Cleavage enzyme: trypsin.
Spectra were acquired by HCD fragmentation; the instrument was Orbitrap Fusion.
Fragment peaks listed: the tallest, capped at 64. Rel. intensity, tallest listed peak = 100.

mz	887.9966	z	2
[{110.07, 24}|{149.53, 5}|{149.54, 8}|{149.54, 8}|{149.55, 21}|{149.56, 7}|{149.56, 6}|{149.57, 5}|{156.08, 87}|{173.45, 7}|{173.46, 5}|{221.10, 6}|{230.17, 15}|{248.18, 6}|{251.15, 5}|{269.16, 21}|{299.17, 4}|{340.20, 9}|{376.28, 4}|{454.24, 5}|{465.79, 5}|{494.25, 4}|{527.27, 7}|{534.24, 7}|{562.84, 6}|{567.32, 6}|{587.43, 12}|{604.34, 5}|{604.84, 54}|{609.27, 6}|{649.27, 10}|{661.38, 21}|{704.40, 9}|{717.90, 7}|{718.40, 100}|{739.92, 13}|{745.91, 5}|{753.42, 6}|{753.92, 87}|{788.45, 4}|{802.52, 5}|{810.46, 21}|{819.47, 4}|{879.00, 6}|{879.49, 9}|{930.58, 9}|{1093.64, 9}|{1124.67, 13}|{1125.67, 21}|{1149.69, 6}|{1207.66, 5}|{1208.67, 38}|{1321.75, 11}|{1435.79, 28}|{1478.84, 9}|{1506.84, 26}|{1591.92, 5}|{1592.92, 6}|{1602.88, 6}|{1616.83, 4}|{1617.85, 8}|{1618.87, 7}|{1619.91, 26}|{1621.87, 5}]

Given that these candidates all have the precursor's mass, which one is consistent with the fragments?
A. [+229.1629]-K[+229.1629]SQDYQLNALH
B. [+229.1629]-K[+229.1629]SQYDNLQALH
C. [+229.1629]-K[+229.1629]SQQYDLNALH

Pick C, [+229.1629]-K[+229.1629]SQQYDLNALH.

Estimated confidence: almost certain, 99%
Peak annotations:
m/z 718.40: b8^2
m/z 156.08: y1
m/z 753.92: b9^2
m/z 604.84: b6^2
m/z 1208.67: b6
m/z 1435.79: b8
m/z 1506.84: b9
m/z 1619.91: b10
m/z 110.07: immonium H
m/z 661.38: b7^2
m/z 810.46: b10^2
m/z 269.16: y2
m/z 230.17: whole tag
m/z 587.43: b1
m/z 1321.75: b7
m/z 879.49: parent-NH3^2
m/z 1478.84: a9
m/z 930.58: b4
m/z 340.20: y3
m/z 1093.64: b5
m/z 879.00: parent-H2O^2
m/z 1592.92: a10 iso1
m/z 1602.88: b10-NH3
m/z 567.32: y5
m/z 1591.92: a10
m/z 454.24: y4
m/z 802.52: b3
m/z 251.15: y2-H2O
m/z 299.17: int LNA